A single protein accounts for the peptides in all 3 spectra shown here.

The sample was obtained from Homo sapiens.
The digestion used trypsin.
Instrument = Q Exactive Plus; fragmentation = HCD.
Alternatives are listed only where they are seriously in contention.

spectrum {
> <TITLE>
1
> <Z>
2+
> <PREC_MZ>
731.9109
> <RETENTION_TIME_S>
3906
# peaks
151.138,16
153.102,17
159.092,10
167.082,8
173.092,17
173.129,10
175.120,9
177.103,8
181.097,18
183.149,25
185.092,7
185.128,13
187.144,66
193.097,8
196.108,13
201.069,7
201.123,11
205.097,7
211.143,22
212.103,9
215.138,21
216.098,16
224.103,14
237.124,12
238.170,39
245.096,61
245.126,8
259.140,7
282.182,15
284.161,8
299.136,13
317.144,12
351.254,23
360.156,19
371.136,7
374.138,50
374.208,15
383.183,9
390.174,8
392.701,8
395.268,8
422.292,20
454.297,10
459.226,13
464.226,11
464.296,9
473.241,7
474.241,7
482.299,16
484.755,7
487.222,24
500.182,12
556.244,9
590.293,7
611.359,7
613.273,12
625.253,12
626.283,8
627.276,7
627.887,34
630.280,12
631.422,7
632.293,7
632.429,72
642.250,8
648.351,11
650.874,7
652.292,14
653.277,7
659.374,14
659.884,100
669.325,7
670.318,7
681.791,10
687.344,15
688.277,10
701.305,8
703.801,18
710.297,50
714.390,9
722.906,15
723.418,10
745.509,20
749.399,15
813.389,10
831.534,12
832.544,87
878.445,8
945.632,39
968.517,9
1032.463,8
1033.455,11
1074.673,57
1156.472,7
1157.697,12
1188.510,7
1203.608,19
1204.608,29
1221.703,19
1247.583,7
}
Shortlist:
* GSPM(ox)EISLPIALSK(+4) [99%]
Assigned peaks: 151.138 (y1), 224.103 (b3-H2O), 238.170 (y2), 282.182 (internal PIA), 351.254 (y3), 371.136 (b4-H2O), 374.138 (internal PM(ox)E), 395.268 (internal LPIA), 422.292 (y4), 482.299 (internal PIALS), 487.222 (internal PM(ox)EI), 500.182 (b5-H2O), 611.359 (y11(2+)), 613.273 (b6-H2O), 627.887 (y12-CH4SO(2+)), 632.429 (y6), 650.874 (y12-H2O(2+)), 659.884 (y12(2+)), 687.344 (internal PM(ox)EISL), 722.906 (precursor-H2O(2+)), 745.509 (y7), 813.389 (b8-H2O), 832.544 (y8), 945.632 (y9), 1074.673 (y10), 1221.703 (y11)

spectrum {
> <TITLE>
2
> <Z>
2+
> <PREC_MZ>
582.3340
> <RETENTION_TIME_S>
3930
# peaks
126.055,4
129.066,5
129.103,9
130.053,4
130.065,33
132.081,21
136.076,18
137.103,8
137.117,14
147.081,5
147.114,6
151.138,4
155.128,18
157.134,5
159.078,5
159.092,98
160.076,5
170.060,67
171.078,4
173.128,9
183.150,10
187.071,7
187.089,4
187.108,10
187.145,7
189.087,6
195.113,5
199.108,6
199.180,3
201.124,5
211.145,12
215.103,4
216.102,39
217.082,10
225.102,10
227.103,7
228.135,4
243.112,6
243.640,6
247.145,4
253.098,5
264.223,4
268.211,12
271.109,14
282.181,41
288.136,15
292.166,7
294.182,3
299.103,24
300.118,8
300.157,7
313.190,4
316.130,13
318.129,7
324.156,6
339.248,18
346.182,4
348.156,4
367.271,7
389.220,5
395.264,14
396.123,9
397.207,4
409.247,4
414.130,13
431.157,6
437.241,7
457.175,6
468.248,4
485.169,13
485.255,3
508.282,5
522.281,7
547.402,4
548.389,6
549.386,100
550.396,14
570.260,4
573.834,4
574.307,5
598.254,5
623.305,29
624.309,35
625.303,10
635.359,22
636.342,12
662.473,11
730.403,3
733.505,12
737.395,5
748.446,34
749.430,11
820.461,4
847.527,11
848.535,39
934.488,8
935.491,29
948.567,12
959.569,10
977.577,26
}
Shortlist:
* WEDAIPLALK(+8) [99%]
Assigned peaks: 137.117 (y1-H2O), 155.128 (y1), 159.092 (W immonium), 268.211 (y2), 282.181 (internal AIP), 288.136 (a2), 300.157 (internal DAI), 316.130 (b2), 339.248 (y3), 395.264 (internal AIPL), 397.207 (internal DAIP), 431.157 (b3), 549.386 (y5), 662.473 (y6), 733.505 (y7), 848.535 (y8), 959.569 (y9-H2O), 977.577 (y9)

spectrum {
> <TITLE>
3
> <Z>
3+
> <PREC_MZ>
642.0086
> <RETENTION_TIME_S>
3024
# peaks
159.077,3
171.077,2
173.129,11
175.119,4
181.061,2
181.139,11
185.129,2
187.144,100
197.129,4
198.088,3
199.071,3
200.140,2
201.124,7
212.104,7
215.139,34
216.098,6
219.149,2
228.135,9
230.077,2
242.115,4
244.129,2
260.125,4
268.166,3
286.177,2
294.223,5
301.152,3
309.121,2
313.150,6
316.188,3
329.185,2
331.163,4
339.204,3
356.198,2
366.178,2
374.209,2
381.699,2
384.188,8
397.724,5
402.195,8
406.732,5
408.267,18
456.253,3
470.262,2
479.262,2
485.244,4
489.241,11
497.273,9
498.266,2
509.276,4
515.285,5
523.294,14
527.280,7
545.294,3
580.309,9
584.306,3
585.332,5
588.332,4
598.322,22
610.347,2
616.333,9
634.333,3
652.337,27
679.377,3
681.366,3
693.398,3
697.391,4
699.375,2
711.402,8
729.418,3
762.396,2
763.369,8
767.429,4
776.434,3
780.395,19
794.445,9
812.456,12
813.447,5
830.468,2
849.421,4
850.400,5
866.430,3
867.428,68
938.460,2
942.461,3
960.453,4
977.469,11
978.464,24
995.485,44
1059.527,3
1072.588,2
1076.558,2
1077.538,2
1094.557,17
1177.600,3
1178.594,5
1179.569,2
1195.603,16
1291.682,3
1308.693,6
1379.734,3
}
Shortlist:
* TLTGTAALTVQSQEDNLR(+6) [99%]
Assigned peaks: 159.077 (internal TG), 173.129 (internal TV-CO), 181.139 (y1), 185.129 (internal AL), 187.144 (a2), 197.129 (b2-H2O), 198.088 (internal QS-H2O), 200.140 (internal VQ-CO), 201.124 (internal TV), 215.139 (b2), 216.098 (internal QS), 228.135 (internal VQ), 230.077 (internal DN), 242.115 (internal TGT-H2O), 244.129 (internal TAA), 260.125 (internal TGT), 268.166 (internal ALT-H2O), 286.177 (internal ALT), 294.223 (y2), 301.152 (internal GTAA), 316.188 (b3), 329.185 (internal TVQ), 331.163 (internal TGTA), 381.699 (y6-H2O(2+)), 408.267 (y3), 489.241 (y8-H2O(2+)), 523.294 (y4), 527.280 (b6-H2O), 545.294 (b6), 588.332 (a7), 598.322 (b7-H2O), 616.333 (b7), 634.333 (y5-H2O), 652.337 (y5), 681.366 (y12-H2O(2+)), 711.402 (b8-H2O), 729.418 (b8), 763.369 (y6-NH3), 780.395 (y6), 812.456 (b9-H2O), 830.468 (b9), 849.421 (y7-H2O), 850.400 (y7-NH3), 867.428 (y7), 977.469 (y8-H2O), 978.464 (y8-NH3), 995.485 (y8), 1077.538 (y9-NH3), 1094.557 (y9), 1177.600 (y10-H2O), 1195.603 (y10), 1308.693 (y11), 1379.734 (y12)

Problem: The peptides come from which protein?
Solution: Leukotriene A-4 hydrolase (LTA4H, P09960).

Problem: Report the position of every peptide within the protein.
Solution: TLTGTAALTVQSQEDNLR (34-51), GSPMEISLPIALSK (84-97), WEDAIPLALK (548-557).

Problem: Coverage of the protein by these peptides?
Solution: 7% coverage, from 42 of 611 residues.